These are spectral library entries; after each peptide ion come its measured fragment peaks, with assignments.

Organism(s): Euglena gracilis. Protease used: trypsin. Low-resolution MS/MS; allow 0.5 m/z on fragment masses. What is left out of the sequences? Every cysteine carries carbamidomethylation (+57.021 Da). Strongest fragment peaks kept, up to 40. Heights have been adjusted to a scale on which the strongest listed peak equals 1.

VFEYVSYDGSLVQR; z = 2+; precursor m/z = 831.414
[282.1, 0.26], [300.2, 0.19], [331.2, 0.53], [376.2, 0.21] = b3, [399.2, 0.27], [402.2, 0.18] = y3, [446.2, 0.18], [463.2, 0.19]
[478.2, 0.52], [511.2, 0.32] = a4, [535.3, 0.18], [539.2, 0.35] = b4, [540.2, 0.20], [562.3, 0.52] = y10^2, [577.3, 0.18], [611.3, 0.24]
[638.3, 0.46] = b5, [639.3, 0.38], [644.8, 0.19], [659.4, 0.50] = y6, [675.4, 0.23], [681.8, 0.22], [682.8, 0.23], [731.3, 0.24]
[732.3, 0.23], [774.4, 0.48] = y7, [824.4, 0.19], [840.4, 0.47], [937.5, 0.28] = y8, [938.5, 0.31], [957.2, 0.20], [987.4, 0.26]
[987.4, 0.33], [1024.5, 1.00] = y9, [1024.5, 0.26], [1025.5, 0.44], [1100.5, 0.18], [1123.6, 0.18] = y10, [1263.6, 0.27], [1362.6, 0.21]
How sure: 99%

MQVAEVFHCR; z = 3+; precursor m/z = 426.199
[238.1, 0.11], [253.1, 0.11], [272.1, 0.22], [308.2, 0.11], [310.1, 0.11] = y4^2, [335.1, 0.13] = y2, [335.1, 0.10], [336.1, 0.12]
[376.8, 0.10], [399.7, 0.21], [422.2, 0.11], [424.2, 0.10] = y6^2, [430.2, 0.12] = b4, [445.7, 0.13], [456.2, 0.12], [459.7, 0.29] = y7^2
[472.2, 0.60] = y3, [473.2, 0.18] = y3 isotope, [493.2, 0.10], [499.0, 0.10], [500.2, 0.39] = y8-H2O^2, [564.2, 0.20], [564.7, 0.22], [565.2, 0.13]
[566.3, 0.11], [584.3, 0.11], [597.4, 0.10], [619.3, 1.00] = y4, [620.3, 0.47] = y4 isotope, [629.2, 0.11], [643.3, 0.10], [685.4, 0.10]
[701.3, 0.14] = y5-NH3, [718.3, 0.46] = y5, [718.3, 0.14], [718.3, 0.13], [847.4, 0.13] = y6, [918.4, 0.15], [918.4, 0.26] = y7, [920.4, 0.14]
How sure: 99%

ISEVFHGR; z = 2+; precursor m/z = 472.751
[217.1, 0.08], [284.1, 0.05], [308.1, 0.07] = y5^2, [312.1, 0.08] = b3-H2O, [316.1, 0.06], [363.7, 0.05], [369.2, 0.07] = y3, [372.7, 0.09] = y6^2
[373.6, 0.05], [429.2, 0.04] = b4, [469.2, 0.05], [480.2, 0.04], [514.8, 0.05], [516.2, 0.36] = y4, [517.2, 0.07] = y4 isotope, [541.3, 0.04]
[568.3, 0.05], [572.3, 0.06], [572.3, 0.04], [609.3, 0.05], [614.4, 0.05], [615.3, 0.36] = y5, [616.3, 0.24], [658.4, 0.04]
[660.4, 0.05], [661.3, 0.07], [717.9, 0.04], [730.4, 0.14], [731.4, 0.12], [744.4, 0.54] = y6, [745.4, 0.21] = y6 isotope, [746.4, 0.07]
[758.4, 0.05], [830.5, 0.10], [831.4, 1.00] = y7, [831.5, 0.04], [832.4, 0.39], [832.4, 0.07], [841.4, 0.06], [842.4, 0.04]
How sure: 99%